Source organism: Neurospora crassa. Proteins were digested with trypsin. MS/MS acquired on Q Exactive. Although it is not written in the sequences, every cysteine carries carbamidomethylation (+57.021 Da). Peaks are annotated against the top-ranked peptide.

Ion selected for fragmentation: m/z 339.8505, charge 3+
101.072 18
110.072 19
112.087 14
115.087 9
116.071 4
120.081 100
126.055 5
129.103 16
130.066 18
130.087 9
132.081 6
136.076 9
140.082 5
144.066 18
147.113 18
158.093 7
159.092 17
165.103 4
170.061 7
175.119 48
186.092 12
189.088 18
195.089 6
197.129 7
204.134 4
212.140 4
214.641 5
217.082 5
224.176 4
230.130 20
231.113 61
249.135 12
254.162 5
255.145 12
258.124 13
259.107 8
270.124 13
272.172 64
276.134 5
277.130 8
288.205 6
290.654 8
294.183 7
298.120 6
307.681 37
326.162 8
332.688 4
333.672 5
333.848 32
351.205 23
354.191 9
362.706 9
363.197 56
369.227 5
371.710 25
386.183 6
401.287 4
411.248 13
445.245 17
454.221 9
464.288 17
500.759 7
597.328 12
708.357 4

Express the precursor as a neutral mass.
With 1.00728 as the proton mass, (m/z − 1.00728) × 3 = 1016.530 Da.

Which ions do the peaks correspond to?
175.119: y1 +R
272.172: y2 +P
214.641: y3++ +R
307.681: y4++ +W
371.710: y5++ +Q
445.245: y6++ +F
276.134: b2 +QF
158.093: y1-NH3
254.162: y2-H2O
255.145: y2-NH3
411.248: y3-NH3
597.328: y4-NH3
363.197: y5-NH3++
258.124: b2-H2O
259.107: b2-NH3
386.183: b3-H2O
101.072: a1
333.848: prec-H2O+++
112.087: immonium R-NH3
120.081: immonium F
159.092: immonium W

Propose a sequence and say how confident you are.
QFQWRPR (prob. 99%)